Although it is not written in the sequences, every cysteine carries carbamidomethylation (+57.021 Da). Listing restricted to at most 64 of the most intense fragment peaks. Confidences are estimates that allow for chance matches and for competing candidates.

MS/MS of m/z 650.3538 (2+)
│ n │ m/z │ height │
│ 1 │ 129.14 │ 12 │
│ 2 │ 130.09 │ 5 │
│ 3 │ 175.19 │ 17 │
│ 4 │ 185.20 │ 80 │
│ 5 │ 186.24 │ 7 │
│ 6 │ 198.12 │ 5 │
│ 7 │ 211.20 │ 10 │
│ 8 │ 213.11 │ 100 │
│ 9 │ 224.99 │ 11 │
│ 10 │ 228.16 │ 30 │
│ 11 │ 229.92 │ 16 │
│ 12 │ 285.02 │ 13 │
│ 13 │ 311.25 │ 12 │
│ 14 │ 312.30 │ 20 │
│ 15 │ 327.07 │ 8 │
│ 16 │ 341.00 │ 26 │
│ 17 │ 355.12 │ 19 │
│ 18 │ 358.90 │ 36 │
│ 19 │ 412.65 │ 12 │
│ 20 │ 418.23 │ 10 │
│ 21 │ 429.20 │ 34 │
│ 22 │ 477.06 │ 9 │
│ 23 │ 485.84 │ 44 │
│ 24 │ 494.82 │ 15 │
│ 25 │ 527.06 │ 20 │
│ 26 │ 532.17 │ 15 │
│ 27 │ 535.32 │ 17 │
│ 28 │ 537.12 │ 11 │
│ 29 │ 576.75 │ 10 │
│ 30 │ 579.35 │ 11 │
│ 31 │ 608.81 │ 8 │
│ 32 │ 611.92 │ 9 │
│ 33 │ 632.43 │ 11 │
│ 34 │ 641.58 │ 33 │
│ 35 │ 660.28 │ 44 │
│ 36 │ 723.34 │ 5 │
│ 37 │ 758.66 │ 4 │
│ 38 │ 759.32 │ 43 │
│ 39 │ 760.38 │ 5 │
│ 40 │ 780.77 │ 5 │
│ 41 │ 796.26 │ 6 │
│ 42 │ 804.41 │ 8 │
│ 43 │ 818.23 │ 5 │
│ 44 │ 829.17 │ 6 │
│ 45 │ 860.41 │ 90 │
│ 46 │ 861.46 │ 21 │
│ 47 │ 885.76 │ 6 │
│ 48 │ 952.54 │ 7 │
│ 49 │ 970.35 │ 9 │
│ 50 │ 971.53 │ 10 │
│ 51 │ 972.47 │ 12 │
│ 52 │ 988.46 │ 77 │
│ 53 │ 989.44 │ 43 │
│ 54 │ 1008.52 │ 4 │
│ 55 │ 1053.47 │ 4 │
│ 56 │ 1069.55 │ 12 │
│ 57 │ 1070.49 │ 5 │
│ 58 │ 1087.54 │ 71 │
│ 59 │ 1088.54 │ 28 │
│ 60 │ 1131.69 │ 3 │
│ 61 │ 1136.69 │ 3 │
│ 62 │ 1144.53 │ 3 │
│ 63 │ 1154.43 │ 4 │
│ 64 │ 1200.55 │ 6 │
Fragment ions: 175.19 is y1 +R, 418.23 is y3 +QD, 532.17 is y4 +N, 660.28 is y5 +Q, 759.32 is y6 +V, 860.41 is y7 +T, 988.46 is y8 +Q, 494.82 is y8++, 1087.54 is y9 +V, 1200.55 is y10 +I, 213.11 is b2 +VI, 312.30 is b3 +V, 971.53 is y8-NH3, 485.84 is y8-H2O++, 1069.55 is y9-H2O, 535.32 is y9-H2O++, 185.20 is a2, 641.58 is precursor-H2O++, 760.38 is y6 13C, 861.46 is y7 13C, 989.44 is y8 13C, 1088.54 is y9 13C
Possible identities:
  VIVQTVQNQDR [0.99]
Molecular formula: C54H94N18O19; Precursor mass error: -0.9 ppm; Share of listed intensity explained: 64%; Protein match: Inhibitor of nuclear factor kappa-B kinase subunit alpha (chuk, Q4G3H4); Position in protein: 594-604; Residues whose order the peaks leave open: Q9-D10

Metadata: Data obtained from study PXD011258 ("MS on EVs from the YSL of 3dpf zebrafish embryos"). Taxonomy: Danio rerio. Sample details: material: extracellular vesicles. The sample was digested using trypsin. How were the spectra acquired? On LTQ Orbitrap, using HCD. The fragment scans are low resolution (about ±0.5 m/z).